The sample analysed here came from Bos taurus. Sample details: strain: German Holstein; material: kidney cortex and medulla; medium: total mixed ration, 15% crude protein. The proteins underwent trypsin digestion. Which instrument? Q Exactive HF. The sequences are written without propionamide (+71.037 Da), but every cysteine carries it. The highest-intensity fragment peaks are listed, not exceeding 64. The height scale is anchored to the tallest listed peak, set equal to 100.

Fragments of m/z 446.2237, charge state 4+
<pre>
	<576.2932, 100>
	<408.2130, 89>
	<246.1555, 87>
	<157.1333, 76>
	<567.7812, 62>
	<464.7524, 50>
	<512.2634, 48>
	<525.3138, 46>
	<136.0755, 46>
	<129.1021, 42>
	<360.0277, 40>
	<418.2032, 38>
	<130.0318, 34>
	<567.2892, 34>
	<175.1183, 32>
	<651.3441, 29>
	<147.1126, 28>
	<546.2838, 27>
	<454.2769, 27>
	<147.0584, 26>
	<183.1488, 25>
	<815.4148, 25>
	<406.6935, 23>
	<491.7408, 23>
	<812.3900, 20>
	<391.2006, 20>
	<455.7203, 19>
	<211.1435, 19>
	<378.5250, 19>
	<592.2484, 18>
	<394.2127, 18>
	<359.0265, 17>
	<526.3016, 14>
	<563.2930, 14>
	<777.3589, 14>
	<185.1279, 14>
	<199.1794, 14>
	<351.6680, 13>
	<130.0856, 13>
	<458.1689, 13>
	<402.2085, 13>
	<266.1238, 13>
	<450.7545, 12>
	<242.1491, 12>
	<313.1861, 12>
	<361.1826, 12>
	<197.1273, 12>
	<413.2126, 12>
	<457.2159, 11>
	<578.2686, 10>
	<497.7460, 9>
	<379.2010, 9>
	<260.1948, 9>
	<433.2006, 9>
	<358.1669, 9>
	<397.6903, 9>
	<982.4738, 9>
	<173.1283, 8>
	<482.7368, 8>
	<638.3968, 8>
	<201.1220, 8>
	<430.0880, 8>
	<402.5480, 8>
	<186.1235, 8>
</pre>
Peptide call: LIHEGGAHIYVCGDAR [high]
Share of listed intensity explained: 29% | Protein: NADPH--cytochrome P450 reductase (POR, Q3SYT8) | Protein positions: 619-634 | Protein's organism: Bos taurus
Fragment annotation:
<pre>
	<576.2932, 100> "unassigned"
	<408.2130, 89> "b8^2"
	<246.1555, 87> "y2"
	<157.1333, 76> "unassigned"
	<567.7812, 62> "unassigned"
	<464.7524, 50> "b9^2"
	<512.2634, 48> "unassigned"
	<525.3138, 46> "unassigned"
	<136.0755, 46> "imm Y"
	<129.1021, 42> "unassigned"
	<360.0277, 40> "unassigned"
	<418.2032, 38> "y4"
	<130.0318, 34> "unassigned"
	<567.2892, 34> "unassigned"
	<175.1183, 32> "y1"
	<651.3441, 29> "unassigned"
	<147.1126, 28> "unassigned"
	<546.2838, 27> "b10^2"
	<454.2769, 27> "unassigned"
	<147.0584, 26> "unassigned"
	<183.1488, 25> "unassigned"
	<815.4148, 25> "b8"
	<406.6935, 23> "unassigned"
	<491.7408, 23> "unassigned"
	<812.3900, 20> "unassigned"
	<391.2006, 20> "unassigned"
	<455.7203, 19> "unassigned"
	<211.1435, 19> "unassigned"
	<378.5250, 19> "unassigned"
	<592.2484, 18> "y5"
	<394.2127, 18> "unassigned"
	<359.0265, 17> "unassigned"
	<526.3016, 14> "unassigned"
	<563.2930, 14> "unassigned"
	<777.3589, 14> "unassigned"
	<185.1279, 14> "unassigned"
	<199.1794, 14> "a2"
	<351.6680, 13> "unassigned"
	<130.0856, 13> "unassigned"
	<458.1689, 13> "unassigned"
	<402.2085, 13> "unassigned"
	<266.1238, 13> "internal GAH"
	<450.7545, 12> "unassigned"
	<242.1491, 12> "unassigned"
	<313.1861, 12> "unassigned"
	<361.1826, 12> "y3"
	<197.1273, 12> "unassigned"
	<413.2126, 12> "unassigned"
	<457.2159, 11> "unassigned"
	<578.2686, 10> "unassigned"
	<497.7460, 9> "unassigned"
	<379.2010, 9> "unassigned"
	<260.1948, 9> "unassigned"
	<433.2006, 9> "unassigned"
	<358.1669, 9> "unassigned"
	<397.6903, 9> "unassigned"
	<982.4738, 9> "unassigned"
	<173.1283, 8> "unassigned"
	<482.7368, 8> "unassigned"
	<638.3968, 8> "unassigned"
	<201.1220, 8> "unassigned"
	<430.0880, 8> "unassigned"
	<402.5480, 8> "unassigned"
	<186.1235, 8> "unassigned"
</pre>